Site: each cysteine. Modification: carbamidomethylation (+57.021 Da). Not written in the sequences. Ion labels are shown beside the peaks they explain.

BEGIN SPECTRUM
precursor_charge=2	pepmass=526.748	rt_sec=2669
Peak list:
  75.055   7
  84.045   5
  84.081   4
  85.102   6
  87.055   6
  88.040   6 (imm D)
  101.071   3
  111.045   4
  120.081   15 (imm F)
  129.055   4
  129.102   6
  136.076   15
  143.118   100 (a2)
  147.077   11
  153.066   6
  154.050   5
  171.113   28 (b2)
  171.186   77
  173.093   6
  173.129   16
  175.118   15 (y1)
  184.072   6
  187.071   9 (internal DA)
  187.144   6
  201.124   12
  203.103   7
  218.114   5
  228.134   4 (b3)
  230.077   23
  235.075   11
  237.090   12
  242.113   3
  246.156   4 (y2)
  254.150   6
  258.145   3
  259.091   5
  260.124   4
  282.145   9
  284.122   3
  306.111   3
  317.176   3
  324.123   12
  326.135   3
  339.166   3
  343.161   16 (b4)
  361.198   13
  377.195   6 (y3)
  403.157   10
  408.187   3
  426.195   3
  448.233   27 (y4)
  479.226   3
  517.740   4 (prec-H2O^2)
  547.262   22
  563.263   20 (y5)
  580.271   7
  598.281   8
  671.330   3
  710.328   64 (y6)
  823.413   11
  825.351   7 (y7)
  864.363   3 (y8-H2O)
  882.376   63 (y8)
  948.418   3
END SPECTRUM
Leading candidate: GIGDFDAMAR
Probability: 0.90
Elemental formula: C44H69N13O15S
Theoretical neutral mass: 1051.4757 Da
Intensity explained: 49%
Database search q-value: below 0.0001
Organism: Sordaria macrospora
Order not shown by the fragments: G1-I2

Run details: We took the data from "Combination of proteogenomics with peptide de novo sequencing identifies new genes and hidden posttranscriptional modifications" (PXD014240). Sample: Sordaria macrospora. Conditions of this sample: strain: R19027 (wild type); genotype: wild type; genome: PRJNA391581; material: mycelium; time: 7 days; medium: BMM liquid medium; method: trypsin digestion, pH 8. Digestion enzyme: trypsin.